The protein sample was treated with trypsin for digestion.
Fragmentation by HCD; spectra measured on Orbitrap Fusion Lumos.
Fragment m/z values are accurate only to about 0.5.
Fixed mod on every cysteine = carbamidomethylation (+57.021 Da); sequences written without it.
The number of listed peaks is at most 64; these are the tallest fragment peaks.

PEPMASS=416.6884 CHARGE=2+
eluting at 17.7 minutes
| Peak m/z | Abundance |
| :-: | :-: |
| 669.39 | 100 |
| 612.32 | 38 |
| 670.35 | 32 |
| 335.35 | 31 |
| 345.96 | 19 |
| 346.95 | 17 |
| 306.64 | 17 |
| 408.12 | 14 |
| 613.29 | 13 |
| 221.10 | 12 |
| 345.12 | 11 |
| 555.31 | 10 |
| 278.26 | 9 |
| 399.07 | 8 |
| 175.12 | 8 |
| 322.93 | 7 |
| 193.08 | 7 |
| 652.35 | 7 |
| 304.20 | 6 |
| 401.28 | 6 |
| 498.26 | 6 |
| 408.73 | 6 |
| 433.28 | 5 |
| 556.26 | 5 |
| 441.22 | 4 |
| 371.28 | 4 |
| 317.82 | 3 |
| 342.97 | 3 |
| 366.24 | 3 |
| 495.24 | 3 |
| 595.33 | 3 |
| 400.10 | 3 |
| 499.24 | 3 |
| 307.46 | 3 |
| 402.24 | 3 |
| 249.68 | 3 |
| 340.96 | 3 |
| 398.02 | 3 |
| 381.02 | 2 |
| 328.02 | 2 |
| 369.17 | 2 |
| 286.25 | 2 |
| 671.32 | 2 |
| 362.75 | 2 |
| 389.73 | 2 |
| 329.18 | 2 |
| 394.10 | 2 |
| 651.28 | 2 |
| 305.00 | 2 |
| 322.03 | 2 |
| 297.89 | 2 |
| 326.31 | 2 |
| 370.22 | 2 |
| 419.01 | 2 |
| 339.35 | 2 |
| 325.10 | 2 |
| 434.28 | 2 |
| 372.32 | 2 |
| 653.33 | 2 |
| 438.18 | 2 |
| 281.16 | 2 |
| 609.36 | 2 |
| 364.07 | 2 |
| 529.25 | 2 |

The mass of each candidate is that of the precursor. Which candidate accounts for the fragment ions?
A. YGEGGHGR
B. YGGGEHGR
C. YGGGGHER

The answer is YGGGGHER, option C. b and y ions matched to peaks: 8 for A, 12 for B and 14 for C.

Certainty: high, 99%
Explained peaks:
175.12 → y1
304.20 → y2
441.22 → y3
498.26 → y4
555.31 → y5
612.32 → y6
306.64 → y6^2
669.39 → y7
335.35 → y7^2
221.10 → b2
529.25 → b6
595.33 → y6-17
651.28 → y7-18
652.35 → y7-17
193.08 → a2
278.26 → b3 or y5^2
556.26 → y5 M+1
613.29 → y6 M+1
653.33 → y7-17 M+1
670.35 → y7 M+1